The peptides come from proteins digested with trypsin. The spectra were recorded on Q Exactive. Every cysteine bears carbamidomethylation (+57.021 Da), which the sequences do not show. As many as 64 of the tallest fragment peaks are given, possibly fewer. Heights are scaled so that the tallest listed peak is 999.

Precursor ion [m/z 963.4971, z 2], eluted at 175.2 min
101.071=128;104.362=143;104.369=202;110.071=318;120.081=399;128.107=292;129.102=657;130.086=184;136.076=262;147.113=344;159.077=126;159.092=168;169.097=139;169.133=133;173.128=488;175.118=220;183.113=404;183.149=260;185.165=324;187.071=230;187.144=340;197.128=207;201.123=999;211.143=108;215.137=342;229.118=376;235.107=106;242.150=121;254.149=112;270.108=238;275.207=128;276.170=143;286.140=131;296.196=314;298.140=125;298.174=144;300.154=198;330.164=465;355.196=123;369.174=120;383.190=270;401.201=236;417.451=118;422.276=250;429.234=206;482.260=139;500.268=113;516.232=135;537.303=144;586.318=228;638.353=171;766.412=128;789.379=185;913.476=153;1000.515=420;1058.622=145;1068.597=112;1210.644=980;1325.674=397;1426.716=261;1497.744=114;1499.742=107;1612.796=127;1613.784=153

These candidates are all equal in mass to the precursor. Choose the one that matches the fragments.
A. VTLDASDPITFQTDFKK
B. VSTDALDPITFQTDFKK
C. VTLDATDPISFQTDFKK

C = VTLDATDPISFQTDFKK. For the b and y ions, the match counts are 13 for A, 7 for B and 16 for C.

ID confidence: 99%
Fragment matches: 201.123 -> b(2), 1210.644 -> y(10), 129.102 -> y(1)-H2O, 173.128 -> a(2), 330.164 -> internal-TLD, 1000.515 -> y(8), 183.113 -> b(2)-H2O, 120.081 -> immonium F, 1325.674 -> y(11), 229.118 -> internal-LD, 147.113 -> y(1), 215.137 -> internal-TL, 187.144 -> internal-TL-CO, 296.196 -> b(3)-H2O, 1426.716 -> y(12), 183.149 -> internal-PI-CO, 422.276 -> y(3), 401.201 -> internal-TLDA, 187.071 -> internal-DA, 197.128 -> internal-TL-H2O, 429.234 -> b(4), 300.154 -> internal-LDA, 130.086 -> y(1)-NH3, 638.353 -> y(5), 913.476 -> y(7), 298.174 -> internal-PIS, 537.303 -> y(4), 276.170 -> internal-FK, 482.260 -> b(5)-H2O, 101.071 -> immonium Q, 766.412 -> y(6), 275.207 -> y(2), 1612.796 -> y(14), 159.077 -> internal-DA-CO, 1497.744 -> y(13), 500.268 -> b(5), 211.143 -> internal-PI, 235.107 -> internal-SF